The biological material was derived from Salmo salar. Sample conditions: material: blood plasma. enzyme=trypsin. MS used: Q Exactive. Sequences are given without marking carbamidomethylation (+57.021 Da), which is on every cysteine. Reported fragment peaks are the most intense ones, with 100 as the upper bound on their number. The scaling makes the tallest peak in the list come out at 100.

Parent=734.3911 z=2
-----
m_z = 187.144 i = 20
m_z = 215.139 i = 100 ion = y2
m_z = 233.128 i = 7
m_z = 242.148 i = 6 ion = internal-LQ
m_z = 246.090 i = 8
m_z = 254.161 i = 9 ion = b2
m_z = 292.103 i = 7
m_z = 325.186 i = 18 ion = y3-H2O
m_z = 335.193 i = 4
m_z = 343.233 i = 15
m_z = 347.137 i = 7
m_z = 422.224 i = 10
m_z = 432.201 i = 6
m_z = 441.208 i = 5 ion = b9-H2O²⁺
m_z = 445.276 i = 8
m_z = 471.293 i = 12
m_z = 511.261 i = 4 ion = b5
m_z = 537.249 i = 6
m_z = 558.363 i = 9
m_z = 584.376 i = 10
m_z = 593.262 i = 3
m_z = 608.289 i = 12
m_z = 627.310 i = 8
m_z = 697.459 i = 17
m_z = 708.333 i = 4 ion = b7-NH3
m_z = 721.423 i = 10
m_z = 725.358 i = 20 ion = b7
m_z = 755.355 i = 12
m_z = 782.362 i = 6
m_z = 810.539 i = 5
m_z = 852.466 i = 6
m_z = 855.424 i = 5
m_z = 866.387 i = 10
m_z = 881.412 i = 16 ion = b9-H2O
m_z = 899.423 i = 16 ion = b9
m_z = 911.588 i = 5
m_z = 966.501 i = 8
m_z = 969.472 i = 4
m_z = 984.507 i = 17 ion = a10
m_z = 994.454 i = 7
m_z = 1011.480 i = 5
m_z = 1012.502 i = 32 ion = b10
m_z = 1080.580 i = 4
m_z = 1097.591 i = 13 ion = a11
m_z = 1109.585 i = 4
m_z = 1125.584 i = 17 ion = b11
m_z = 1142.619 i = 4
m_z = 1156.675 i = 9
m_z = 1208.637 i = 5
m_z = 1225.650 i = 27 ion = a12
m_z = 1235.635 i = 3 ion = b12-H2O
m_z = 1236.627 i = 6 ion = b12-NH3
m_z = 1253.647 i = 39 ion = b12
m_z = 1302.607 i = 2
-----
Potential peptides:
1. RPGAEVDSSLLQPV, probability 0.99
Formula: C63H106N18O22 | Monoisotopic mass: 1466.7729 Da | Precursor error: -3.6 ppm | Explained intensity: 56% | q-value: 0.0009 | Residues the ladder does not order: R1-P2, G3-E5, V6-D7, P13-V14